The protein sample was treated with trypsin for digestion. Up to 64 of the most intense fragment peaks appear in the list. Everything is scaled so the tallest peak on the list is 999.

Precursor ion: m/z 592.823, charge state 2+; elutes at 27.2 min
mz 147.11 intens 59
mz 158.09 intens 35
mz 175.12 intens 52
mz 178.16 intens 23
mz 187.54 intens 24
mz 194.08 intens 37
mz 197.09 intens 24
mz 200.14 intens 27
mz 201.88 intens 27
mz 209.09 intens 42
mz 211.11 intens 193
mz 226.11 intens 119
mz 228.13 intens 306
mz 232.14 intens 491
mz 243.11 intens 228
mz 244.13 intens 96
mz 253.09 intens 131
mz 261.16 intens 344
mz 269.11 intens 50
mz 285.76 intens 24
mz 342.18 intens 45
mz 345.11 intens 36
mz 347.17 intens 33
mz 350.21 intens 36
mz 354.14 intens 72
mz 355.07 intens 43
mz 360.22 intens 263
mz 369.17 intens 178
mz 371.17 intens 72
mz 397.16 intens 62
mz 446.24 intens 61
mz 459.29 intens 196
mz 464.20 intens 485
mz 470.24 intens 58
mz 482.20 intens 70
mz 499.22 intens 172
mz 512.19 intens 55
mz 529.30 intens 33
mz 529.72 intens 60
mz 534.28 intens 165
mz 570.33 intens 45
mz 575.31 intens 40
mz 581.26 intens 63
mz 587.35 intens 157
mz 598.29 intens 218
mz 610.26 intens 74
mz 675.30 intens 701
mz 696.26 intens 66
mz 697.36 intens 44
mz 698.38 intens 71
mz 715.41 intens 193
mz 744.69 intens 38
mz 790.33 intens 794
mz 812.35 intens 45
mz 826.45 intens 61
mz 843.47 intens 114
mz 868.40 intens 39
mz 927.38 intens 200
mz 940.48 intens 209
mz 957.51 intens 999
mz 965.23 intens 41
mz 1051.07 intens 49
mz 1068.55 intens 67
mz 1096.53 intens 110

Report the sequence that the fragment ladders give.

For the precursor at m/z 592.823 in charge state 2+, the neutral mass is 1183.631 Da.

y series, C-terminal end first, starting from the mass of water plus a proton (19.018):
y1 147.11: +128.09 = K
y2 261.16: +114.05 = N
y3 360.22: +99.06 = V
y4 459.29: +99.07 = V
y5 587.35: +128.06 = Q
y6 715.41: +128.06 = Q
y7 843.47: +128.06 = Q
y8 957.51: +114.04 = N
From the last y ion to the whole peptide (MH+): 227.13 = maybe A + R, or L/I + N, or Q + V; order not shown

Beginning at a proton (1.007), read the b ions from the N-terminus:
b2 228.13: +227.12 = maybe A + R, or L/I + N, or Q + V; order not shown
b3 342.18: +114.05 = N
b4 470.24: +128.06 = Q
b5 598.29: +128.05 = Q

Reading, N- to C-terminus: [gap 227.12]NQQQVVNK (unresolved stretches are given as masses).

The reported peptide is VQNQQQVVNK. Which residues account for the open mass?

VQ accounts for the 227.12 gap (calc. 227.127).
The whole peptide comes to 1183.631 Da, against 1183.631 measured.

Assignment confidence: near certain, 99%
Ion assignments:
| m/z | ion |
|---|---|
| 147.11 | y1 |
| 200.14 | a2 |
| 211.11 | b2-NH3 |
| 228.13 | b2 |
| 243.11 | int. QN |
| 244.13 | y2-NH3 |
| 261.16 | y2 |
| 342.18 | b3 |
| 360.22 | y3 |
| 371.17 | int. QNQ |
| 459.29 | y4 |
| 470.24 | b4 |
| 499.22 | int. QNQQ |
| 570.33 | y5-NH3 |
| 581.26 | b5-NH3 |
| 587.35 | y5 |
| 598.29 | b5 |
| 698.38 | y6-NH3 |
| 715.41 | y6 |
| 826.45 | y7-NH3 |
| 843.47 | y7 |
| 940.48 | y8-NH3 |
| 957.51 | y8 |
| 1068.55 | y9-NH3 |